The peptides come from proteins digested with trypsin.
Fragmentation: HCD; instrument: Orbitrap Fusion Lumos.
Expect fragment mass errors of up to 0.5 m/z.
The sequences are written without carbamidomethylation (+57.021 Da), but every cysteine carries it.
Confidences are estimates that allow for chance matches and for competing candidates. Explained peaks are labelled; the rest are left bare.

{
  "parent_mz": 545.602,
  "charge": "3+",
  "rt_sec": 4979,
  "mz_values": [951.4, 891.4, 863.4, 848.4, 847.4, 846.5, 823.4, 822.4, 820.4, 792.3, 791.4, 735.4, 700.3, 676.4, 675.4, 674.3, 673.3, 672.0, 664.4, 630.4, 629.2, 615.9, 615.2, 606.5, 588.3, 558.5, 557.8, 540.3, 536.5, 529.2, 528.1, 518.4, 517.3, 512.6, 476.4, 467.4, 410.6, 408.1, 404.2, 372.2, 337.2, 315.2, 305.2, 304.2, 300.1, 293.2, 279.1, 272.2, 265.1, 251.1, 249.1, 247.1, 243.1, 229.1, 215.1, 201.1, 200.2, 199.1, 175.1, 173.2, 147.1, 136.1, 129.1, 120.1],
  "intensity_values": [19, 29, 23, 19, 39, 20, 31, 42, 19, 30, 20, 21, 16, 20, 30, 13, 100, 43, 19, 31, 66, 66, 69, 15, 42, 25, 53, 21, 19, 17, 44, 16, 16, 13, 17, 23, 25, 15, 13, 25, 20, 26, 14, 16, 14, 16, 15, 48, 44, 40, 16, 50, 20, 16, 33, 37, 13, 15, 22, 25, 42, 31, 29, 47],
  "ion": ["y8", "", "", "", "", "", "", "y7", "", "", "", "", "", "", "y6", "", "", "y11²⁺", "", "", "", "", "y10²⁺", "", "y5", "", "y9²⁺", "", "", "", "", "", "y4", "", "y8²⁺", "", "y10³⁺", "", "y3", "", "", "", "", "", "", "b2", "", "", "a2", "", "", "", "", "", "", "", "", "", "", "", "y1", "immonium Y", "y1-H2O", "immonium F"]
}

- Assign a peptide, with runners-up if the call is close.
  EYIDYEFSALKEK 0.99